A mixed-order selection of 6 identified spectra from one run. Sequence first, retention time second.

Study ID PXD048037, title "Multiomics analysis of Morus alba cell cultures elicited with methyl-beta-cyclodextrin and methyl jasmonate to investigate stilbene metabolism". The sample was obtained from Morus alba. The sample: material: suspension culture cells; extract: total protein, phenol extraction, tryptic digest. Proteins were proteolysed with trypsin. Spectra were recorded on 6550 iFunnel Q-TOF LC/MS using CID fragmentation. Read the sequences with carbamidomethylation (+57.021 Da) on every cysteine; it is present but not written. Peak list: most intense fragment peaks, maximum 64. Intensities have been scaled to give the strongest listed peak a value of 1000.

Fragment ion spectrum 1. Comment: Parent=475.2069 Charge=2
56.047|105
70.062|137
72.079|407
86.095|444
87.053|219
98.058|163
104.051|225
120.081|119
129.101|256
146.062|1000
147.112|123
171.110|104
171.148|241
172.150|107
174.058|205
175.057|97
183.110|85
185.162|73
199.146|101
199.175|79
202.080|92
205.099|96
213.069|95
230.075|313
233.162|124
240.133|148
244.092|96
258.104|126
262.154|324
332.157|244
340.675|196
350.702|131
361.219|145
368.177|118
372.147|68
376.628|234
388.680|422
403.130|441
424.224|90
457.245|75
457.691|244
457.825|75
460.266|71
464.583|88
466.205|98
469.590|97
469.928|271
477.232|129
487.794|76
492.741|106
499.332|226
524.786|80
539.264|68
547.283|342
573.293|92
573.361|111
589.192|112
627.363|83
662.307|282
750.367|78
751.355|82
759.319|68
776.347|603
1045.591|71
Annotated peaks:
mz,ion
262.154,y2
361.219,y3
547.283,y5
662.307,y6
776.347,y7
388.680,y7 2+
174.058,b1
403.130,b3
589.192,b5
759.319,y7-NH3
146.062,a1
466.205,prec-H2O 2+
230.075,internal ND
72.079,Imm-V
104.051,Imm-M
Possible sequences: {"[Acetyl]-MNDADVSR": "confident, 98%"}
Recorded at 22.4 min

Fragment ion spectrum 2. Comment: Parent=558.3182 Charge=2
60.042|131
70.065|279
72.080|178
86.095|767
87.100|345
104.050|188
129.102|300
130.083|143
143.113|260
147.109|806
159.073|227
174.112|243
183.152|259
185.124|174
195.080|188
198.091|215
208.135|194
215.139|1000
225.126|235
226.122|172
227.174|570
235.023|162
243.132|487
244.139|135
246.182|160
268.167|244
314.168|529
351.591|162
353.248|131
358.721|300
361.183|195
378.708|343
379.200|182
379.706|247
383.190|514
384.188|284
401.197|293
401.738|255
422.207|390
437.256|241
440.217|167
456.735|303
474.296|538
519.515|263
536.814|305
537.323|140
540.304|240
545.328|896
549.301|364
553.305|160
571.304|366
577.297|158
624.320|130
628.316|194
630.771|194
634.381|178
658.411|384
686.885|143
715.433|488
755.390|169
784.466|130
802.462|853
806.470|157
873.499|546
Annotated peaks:
mz,ion
246.182,y2
474.296,y4
545.328,y5
658.411,y6
715.433,y7
802.462,y8
401.738,y8 2+
873.499,y9
437.256,y9 2+
243.132,b2
314.168,b3
401.197,b4
571.304,b6
129.102,y1-H2O
784.466,y8-H2O
225.126,b2-H2O
383.190,b4-H2O
440.217,b5-H2O
553.305,b6-H2O
215.139,a2
72.080,Imm-V
86.095,Imm-L/I
Possible sequences: {"ELASGLAEVVK": "confident, 99%"}
Recorded at 52.0 min

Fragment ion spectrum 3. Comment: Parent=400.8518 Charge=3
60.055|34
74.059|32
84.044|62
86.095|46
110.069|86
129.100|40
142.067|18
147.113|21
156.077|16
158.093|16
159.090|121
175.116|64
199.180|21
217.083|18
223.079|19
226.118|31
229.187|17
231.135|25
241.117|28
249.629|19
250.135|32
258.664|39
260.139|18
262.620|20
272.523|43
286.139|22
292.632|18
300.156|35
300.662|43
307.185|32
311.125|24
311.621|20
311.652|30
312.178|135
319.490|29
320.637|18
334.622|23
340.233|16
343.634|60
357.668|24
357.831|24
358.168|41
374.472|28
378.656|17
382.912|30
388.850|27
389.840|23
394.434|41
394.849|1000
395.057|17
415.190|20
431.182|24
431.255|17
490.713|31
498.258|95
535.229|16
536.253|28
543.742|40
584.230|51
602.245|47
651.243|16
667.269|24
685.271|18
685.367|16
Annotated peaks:
mz,ion
175.116,y1
312.178,y2
498.258,y3
249.629,y3 2+
300.156,y4 2+
357.668,y5 2+
536.253,y8 2+
602.245,b5
158.093,y1-NH3
241.117,y3-NH3 2+
584.230,b5-H2O
685.271,b6-H2O
343.634,b6-NH3 2+
217.083,a2
394.849,prec-H2O 3+
74.059,Imm-T
84.044,Imm-E-H2O
110.069,Imm-H
159.090,Imm-W
Possible sequences: {"EDKNDTWHR": "confident, 99%"}
Recorded at 6.0 min

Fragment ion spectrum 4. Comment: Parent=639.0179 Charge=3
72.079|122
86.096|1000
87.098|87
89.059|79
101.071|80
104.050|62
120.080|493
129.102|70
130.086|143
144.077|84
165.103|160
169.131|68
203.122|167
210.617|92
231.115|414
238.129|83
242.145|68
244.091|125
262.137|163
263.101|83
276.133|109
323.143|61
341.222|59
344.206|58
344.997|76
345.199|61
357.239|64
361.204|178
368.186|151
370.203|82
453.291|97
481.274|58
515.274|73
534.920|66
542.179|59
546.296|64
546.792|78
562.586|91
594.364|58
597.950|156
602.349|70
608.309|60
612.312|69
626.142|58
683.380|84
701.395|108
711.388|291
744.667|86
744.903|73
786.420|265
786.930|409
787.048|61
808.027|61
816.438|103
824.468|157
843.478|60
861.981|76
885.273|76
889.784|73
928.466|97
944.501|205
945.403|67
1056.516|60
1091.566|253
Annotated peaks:
mz,ion
262.137,y2
361.204,y3
816.438,y7
944.501,y8
1091.566,y9
546.296,y9 2+
786.420,y14 2+
231.115,b2
344.206,b3
711.388,b7
824.468,b8
129.102,y1-H2O
130.086,y1-NH3
203.122,a2
244.091,internal QD
276.133,internal FQ
481.274,internal PVGNI
72.079,Imm-V
86.096,Imm-L/I
101.071,Imm-Q
104.050,Imm-M
120.080,Imm-F
87.098,Imm-L/I M+1
Possible sequences: {"MVIPVGNIFQDLQVVDK": "confident, 99%"}
Recorded at 102.5 min

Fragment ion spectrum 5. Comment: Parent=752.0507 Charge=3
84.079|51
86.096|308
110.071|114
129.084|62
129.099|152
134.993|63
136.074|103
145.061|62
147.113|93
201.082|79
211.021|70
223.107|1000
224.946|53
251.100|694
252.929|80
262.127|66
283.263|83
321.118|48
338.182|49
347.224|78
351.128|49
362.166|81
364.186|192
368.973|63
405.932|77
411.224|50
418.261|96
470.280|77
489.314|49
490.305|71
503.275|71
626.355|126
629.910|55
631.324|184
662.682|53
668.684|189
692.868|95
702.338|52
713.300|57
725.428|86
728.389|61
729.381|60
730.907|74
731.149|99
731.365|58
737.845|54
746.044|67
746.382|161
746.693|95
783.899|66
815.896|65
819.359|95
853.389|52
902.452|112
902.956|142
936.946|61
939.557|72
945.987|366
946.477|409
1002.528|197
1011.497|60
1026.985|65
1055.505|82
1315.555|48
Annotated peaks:
mz,ion
147.113,y1
347.224,y3
418.261,y4
626.355,y6
725.428,y7
939.557,y9
470.280,y9 2+
692.868,y13 2+
728.389,y14 2+
902.452,y17 2+
945.987,y18 2+
1002.528,y19 2+
251.100,b2
364.186,b3
1315.555,b12
783.899,y15-NH3 2+
853.389,b8-NH3
223.107,a2
746.044,prec-H2O 3+
746.382,prec-NH3 3+
145.061,internal SG
338.182,internal TVH
84.079,Imm-K-NH3
86.096,Imm-L/I
110.071,Imm-H
136.074,Imm-Y
902.956,y17 2+ M+1
Possible sequences: {"SYISGYQASKDDITVHAALSK": "confident, 99%"}
Recorded at 47.2 min

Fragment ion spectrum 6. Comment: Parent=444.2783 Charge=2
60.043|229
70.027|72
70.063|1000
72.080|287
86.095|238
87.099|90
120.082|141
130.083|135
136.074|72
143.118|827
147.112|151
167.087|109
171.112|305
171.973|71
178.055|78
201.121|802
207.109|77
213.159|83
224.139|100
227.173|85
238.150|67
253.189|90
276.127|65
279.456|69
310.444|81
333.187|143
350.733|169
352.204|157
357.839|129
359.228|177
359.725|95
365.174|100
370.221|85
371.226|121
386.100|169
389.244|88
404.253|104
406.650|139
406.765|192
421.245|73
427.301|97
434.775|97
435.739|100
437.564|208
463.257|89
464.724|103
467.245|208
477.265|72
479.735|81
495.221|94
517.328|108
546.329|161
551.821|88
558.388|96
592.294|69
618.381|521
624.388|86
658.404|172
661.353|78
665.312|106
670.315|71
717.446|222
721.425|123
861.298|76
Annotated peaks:
mz,ion
147.112,y1
404.253,y4
517.328,y5
618.381,y6
717.446,y7
359.228,y7 2+
171.112,b2
371.226,b4
130.083,y1-NH3
406.765,y8-H2O 2+
143.118,a2
72.080,Imm-V
86.095,Imm-L/I
Possible sequences: {"GLVTISGIK": "probable, 90%"}
Recorded at 49.1 min